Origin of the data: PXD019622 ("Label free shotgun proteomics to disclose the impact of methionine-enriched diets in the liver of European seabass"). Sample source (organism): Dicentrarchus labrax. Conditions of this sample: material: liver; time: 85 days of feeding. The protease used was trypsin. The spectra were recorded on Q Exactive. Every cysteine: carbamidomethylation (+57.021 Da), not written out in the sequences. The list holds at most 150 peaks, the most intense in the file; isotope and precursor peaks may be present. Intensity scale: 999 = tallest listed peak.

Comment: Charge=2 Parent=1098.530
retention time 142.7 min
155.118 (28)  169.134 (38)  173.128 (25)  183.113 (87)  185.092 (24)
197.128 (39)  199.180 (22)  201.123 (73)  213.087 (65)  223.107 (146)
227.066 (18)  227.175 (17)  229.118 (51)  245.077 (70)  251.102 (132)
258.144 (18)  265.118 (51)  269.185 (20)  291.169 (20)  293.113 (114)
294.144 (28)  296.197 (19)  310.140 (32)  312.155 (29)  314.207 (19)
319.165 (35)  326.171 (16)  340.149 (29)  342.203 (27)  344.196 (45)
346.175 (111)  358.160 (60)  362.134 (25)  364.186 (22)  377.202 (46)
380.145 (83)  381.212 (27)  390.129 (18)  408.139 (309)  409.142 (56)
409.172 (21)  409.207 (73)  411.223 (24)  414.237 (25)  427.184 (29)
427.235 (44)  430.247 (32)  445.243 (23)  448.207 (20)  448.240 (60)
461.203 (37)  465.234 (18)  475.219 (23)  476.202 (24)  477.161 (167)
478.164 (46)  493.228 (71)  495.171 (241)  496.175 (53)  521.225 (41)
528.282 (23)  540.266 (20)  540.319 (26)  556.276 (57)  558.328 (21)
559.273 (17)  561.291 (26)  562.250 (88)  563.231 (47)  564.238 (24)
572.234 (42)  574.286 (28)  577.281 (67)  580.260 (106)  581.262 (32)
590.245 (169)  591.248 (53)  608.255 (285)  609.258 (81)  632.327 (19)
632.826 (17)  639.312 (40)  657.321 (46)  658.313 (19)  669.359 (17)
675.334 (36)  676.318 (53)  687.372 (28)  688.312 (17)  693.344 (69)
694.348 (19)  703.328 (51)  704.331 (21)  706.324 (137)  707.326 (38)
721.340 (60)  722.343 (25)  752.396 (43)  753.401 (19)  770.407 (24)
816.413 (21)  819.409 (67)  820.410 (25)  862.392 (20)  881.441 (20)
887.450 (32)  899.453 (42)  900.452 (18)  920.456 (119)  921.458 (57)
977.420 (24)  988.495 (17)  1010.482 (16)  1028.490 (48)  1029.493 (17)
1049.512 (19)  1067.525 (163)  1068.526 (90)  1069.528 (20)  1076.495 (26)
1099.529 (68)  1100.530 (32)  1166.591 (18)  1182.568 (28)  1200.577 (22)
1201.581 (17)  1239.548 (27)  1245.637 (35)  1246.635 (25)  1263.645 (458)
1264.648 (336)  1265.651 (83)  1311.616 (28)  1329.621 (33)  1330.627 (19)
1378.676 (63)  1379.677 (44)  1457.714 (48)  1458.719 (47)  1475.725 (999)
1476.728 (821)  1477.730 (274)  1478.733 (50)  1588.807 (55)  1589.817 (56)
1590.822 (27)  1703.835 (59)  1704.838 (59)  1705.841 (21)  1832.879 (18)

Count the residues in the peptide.
19 amino acid residues.

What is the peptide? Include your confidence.
ISYEDLPDPVFTIEEATEK
P(correct): 0.99

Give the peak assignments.
169.134: int(PV-CO)
173.128: a2
183.113: b2-H2O
185.092: int(PD-CO)
197.128: int(PV)
201.123: b2
213.087: int(PD)
223.107: int(SY-CO)
227.066: int(ED-H2O)
229.118: int(DL)
245.077: int(ED)
251.102: int(SY)
258.144: y2-H2O
265.118: int(YE-CO)
293.113: int(YE)
310.140: int(PDP)
312.155: int(DPV)
326.171: int(DLP)
340.149: int(EDL-H2O)
344.196: int(PVF)
346.175: b3-H2O
358.160: int(EDL)
362.134: int(SYE-H2O)
364.186: b3
377.202: y3
380.145: int(SYE)
390.129: int(YED-H2O)
408.139: int(YED)
409.142: int(YED) isotope
409.207: int(PDPV)
445.243: int(PVFT)
448.240: y4
465.234: a4
475.219: b4-H2O
493.228: b4
495.171: int(SYED)
496.175: int(SYED) isotope
521.225: int(YEDL)
556.276: int(PDPVF)
558.328: int(PVFTI)
559.273: y5-H2O
577.281: y5
580.260: a5
581.262: a5 isotope
590.245: b5-H2O
591.248: b5-H2O isotope
608.255: b5
609.258: b5 isotope
632.327: y11 2+
632.826: y11 2+ isotope
657.321: int(PDPVFT)
687.372: int(PVFTIE)
688.312: y6-H2O
693.344: a6
694.348: a6 isotope
703.328: b6-H2O
704.331: b6-H2O isotope
706.324: y6
707.326: y6 isotope
721.340: b6
722.343: b6 isotope
819.409: y7
820.410: y7 isotope
920.456: y8
921.458: y8 isotope
1049.512: y9-H2O
1067.525: y9
1068.526: y9 isotope
1069.528: y9 2nd isotope
1166.591: y10
1245.637: y11-H2O
1246.635: y11-H2O isotope
1263.645: y11
1264.648: y11 isotope
1265.651: y11 2nd isotope
1378.676: y12
1379.677: y12 isotope
1457.714: y13-H2O
1458.719: y13-H2O isotope
1475.725: y13
1476.728: y13 isotope
1477.730: y13 2nd isotope
1478.733: y13 3rd isotope
1588.807: y14
1589.817: y14 isotope
1590.822: y14 2nd isotope
1703.835: y15
1704.838: y15 isotope
1705.841: y15 2nd isotope
1832.879: y16

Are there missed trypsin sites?
No.

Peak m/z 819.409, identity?
m/z 819.409 is assigned as y7, that is, the last 7 residues (IEEATEK), charge 1+.

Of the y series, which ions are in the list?
y3, y4, y5, y6, y7, y8, y9, y10, y11, y12, y13, y14, y15 and y16.